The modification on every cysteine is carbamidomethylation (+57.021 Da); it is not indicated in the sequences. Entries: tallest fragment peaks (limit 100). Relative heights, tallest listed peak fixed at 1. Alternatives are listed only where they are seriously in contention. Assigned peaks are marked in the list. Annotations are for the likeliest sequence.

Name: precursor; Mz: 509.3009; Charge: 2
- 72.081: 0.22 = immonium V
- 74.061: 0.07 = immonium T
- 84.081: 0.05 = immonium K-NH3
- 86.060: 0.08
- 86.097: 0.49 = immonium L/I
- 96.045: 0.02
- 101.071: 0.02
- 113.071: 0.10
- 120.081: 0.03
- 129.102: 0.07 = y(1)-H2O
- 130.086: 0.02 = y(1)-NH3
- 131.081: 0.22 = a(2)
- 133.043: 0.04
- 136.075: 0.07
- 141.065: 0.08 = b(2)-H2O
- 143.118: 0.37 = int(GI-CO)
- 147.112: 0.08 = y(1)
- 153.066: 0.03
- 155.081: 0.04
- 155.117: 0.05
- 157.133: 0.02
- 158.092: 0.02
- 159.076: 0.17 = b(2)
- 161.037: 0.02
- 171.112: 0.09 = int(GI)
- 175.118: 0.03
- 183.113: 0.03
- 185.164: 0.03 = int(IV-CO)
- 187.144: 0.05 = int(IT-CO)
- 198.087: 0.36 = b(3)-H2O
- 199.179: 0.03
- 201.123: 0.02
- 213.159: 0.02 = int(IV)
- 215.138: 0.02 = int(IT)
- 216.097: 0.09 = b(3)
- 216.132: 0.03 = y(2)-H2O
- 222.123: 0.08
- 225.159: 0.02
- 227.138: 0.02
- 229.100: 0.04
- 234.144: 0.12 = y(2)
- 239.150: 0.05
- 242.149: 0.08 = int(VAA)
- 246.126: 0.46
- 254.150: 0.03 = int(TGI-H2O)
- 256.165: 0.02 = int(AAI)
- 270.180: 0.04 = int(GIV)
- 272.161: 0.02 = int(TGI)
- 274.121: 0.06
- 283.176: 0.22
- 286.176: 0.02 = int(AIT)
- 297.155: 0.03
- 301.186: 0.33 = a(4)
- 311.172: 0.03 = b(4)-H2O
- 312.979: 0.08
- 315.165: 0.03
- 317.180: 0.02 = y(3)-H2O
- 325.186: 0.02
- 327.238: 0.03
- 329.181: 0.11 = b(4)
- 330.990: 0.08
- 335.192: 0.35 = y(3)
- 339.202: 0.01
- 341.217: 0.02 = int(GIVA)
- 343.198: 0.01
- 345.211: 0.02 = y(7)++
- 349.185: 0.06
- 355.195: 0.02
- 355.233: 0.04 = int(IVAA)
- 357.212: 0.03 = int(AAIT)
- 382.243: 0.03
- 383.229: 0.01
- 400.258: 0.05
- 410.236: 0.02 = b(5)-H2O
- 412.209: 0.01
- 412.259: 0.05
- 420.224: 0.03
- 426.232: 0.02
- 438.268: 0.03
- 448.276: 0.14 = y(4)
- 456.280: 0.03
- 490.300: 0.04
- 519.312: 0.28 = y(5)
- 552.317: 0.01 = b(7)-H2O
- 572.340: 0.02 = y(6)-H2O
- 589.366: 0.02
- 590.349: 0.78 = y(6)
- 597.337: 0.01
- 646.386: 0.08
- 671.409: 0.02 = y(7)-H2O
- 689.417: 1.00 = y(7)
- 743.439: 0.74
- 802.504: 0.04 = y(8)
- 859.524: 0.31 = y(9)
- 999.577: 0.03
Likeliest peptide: GTGIVAAITSK
Probability correct: 99%
Other possibilities: nothing close
Elemental formula: C44H80N12O15
Theoretical neutral mass: 1016.5866 Da
Explained intensity: 67%
Bond coverage: 9 of 10
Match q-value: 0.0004
Residues whose order the peaks leave open: G1-T2
Apparently also in the isolation window: CLPGVTITR (2+), giving y(1) (175.118) | b(2) (274.121) | y(4) (490.300) | y(5) (589.366) | y(6) (646.386) | y(7) (743.439)

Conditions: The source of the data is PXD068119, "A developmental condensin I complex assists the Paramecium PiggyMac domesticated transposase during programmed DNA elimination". The specimen is from Paramecium tetraurelia. The proteins were cleaved with trypsin. For these measurements the instrument was timsTOF Pro 2.